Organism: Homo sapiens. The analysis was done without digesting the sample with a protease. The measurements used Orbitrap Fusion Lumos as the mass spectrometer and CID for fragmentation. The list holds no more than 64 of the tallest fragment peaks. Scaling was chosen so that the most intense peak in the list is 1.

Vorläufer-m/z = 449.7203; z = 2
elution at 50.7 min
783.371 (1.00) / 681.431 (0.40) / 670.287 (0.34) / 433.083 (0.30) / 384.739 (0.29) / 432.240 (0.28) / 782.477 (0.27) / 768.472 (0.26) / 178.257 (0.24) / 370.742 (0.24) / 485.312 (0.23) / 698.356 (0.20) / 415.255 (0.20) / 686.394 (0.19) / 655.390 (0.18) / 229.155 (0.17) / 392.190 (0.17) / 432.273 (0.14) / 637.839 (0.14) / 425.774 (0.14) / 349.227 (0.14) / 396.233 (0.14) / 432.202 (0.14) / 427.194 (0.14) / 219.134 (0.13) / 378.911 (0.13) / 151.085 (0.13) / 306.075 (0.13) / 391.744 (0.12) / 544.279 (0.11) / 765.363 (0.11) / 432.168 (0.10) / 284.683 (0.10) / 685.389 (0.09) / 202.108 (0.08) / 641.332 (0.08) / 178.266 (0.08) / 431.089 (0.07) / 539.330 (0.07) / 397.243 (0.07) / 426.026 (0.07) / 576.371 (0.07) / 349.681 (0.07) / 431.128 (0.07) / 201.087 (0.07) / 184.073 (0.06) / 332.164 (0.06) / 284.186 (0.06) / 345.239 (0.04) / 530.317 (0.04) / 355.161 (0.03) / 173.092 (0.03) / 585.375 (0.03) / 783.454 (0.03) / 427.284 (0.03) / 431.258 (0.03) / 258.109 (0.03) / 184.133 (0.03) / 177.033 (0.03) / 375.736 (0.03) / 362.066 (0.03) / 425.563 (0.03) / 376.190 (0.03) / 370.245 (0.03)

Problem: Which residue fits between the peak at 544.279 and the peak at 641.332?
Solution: The difference is 97.053, which corresponds to proline (P), residue mass 97.053.

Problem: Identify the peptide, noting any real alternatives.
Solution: AEGPPAM(ox)LP
Match confidence: 0.99

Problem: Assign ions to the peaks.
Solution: 229.155 [y2 +LP], 376.190 [y3 +M(ox)], 544.279 [y5 +PA], 641.332 [y6 +P], 698.356 [y7 +G], 201.087 [b2 +AE], 258.109 [b3 +G], 355.161 [b4 +P], 670.287 [b7 +PAM(ox)], 783.371 [b8 +L], 765.363 [b8-H2O], 173.092 [a2], 332.164 [internal-AM(ox)L]

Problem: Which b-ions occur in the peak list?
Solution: b2, b3, b4, b7 and b8.

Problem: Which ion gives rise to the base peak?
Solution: The ion observed at m/z 783.371 is b8. It represents the first 8 residues (AEGPPAML), charge 1+.

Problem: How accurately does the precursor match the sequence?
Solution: By calculation the m/z is 449.7206, which means an error of -0.6 ppm.

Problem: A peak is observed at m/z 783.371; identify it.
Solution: The ion observed at m/z 783.371 is b8. It represents the first 8 residues (AEGPPAML), charge 1+.